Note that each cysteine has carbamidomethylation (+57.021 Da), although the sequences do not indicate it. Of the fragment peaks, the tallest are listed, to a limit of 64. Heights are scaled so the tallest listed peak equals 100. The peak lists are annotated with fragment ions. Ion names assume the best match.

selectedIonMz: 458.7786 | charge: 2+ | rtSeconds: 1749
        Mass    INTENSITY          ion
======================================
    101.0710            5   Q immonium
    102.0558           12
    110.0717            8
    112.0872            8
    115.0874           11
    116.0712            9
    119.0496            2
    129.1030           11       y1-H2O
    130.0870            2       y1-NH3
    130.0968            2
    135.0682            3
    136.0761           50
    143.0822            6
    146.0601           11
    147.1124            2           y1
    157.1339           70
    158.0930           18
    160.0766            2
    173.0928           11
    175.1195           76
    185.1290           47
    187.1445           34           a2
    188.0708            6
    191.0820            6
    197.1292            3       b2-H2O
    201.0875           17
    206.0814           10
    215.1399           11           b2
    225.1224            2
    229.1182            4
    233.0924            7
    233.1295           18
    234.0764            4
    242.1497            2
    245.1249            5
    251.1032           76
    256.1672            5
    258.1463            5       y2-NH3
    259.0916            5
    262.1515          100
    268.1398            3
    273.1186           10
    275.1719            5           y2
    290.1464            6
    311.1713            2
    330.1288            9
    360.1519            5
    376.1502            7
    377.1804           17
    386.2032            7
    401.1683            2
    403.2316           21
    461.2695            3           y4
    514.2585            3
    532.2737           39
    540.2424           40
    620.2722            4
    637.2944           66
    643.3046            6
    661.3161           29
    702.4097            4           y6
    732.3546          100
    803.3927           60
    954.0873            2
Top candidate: TLIQSVQK, 90%
Chemical formula: C40H73N11O13
Mass error: +4.0 ppm
Cleavages seen: 4 of 7
Stretches of unproven order: T1-L2, I3-Q4, S5-V6
Further peaks fit a co-eluting peptide: LAAEELDR (2+, m/z 458.74): y1 175.1195, b2 185.1290, b3 256.1672, y2 290.1464, y3 403.2316, y4 532.2737, y5 661.3161, y6 732.3546, y7 803.3927

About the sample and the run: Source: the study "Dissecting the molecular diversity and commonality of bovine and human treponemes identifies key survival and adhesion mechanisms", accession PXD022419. Sample details: material: cell pellet. Peptides were generated by digestion with trypsin. Which instrument? Q Exactive.